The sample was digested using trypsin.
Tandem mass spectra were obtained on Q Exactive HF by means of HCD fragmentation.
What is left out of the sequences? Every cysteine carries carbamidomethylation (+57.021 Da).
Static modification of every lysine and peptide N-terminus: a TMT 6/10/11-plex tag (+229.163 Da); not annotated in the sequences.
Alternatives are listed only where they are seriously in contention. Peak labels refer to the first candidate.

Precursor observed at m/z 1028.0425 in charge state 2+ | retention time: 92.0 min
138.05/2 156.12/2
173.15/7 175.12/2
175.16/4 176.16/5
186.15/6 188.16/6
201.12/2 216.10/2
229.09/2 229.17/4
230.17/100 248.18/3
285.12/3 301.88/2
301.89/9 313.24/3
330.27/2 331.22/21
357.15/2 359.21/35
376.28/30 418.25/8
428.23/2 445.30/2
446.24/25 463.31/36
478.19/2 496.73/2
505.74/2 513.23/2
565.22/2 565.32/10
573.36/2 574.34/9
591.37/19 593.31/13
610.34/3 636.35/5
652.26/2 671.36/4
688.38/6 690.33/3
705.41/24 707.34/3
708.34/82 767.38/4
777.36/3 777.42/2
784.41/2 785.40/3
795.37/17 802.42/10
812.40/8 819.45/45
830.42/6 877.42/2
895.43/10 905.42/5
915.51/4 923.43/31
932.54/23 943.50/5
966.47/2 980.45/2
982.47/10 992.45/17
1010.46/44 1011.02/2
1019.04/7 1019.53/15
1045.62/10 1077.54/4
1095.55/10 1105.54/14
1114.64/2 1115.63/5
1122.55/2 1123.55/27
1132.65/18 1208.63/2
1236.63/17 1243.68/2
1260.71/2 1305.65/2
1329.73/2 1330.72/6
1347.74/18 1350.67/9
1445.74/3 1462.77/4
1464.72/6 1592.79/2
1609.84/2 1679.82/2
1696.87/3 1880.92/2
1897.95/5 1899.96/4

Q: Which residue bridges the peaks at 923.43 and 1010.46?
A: Subtraction gives 87.03, which matches the residue mass of serine (S) (87.03).

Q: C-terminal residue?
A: K, that is, lysine.

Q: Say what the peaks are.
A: 376.28 [y1] | 463.31 [y2] | 591.37 [y3] | 705.41 [y4] | 819.45 [y5] | 932.54 [y6] | 1045.62 [y7] | 1132.65 [y8] | 1260.71 [y9] | 1347.74 [y10] | 1462.77 [y11] | 1609.84 [y12] | 1696.87 [y13] | 359.21 [b1] | 446.24 [b2] | 593.31 [b3] | 708.34 [b4] | 795.37 [b5] | 923.43 [b6] | 1010.46 [b7] | 1123.55 [b8] | 1236.63 [b9] | 1350.67 [b10] | 1464.72 [b11] | 1592.79 [b12] | 445.30 [y2-H2O] | 573.36 [y3-H2O] | 574.34 [y3-NH3] | 688.38 [y4-NH3] | 802.42 [y5-NH3] | 915.51 [y6-NH3] | 1114.64 [y8-H2O] | 1115.63 [y8-NH3] | 1243.68 [y9-NH3] | 1329.73 [y10-H2O] | 1330.72 [y10-NH3] | 1445.74 [y11-NH3] | 428.23 [b2-H2O] | 690.33 [b4-H2O] | 777.36 [b5-H2O] | 905.42 [b6-H2O] | 992.45 [b7-H2O] | 1105.54 [b8-H2O] | 331.22 [a1] | 418.25 [a2] | 565.32 [a3] | 767.38 [a5] | 895.43 [a6] | 982.47 [a7] | 1095.55 [a8] | 1208.63 [a9] | 1019.04 [precursor-H2O 2+] | 1019.53 [precursor-NH3 2+] | 201.12 [internal SL] | 216.10 [internal SQ] | 229.09 [internal NN] | 357.15 [internal NNQ] | 478.19 [internal FDSQ] | 230.17 [tag ion]

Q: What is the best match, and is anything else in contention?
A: {"ESFDSQSLINNQSK": "very strong, 99%"}

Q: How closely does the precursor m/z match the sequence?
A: Calculated m/z 1028.0416 implies an error of +0.9 ppm.

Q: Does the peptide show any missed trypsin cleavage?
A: There are none.

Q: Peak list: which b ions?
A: b1, b2, b3, b4, b5, b6, b7, b8, b9, b10, b11 and b12.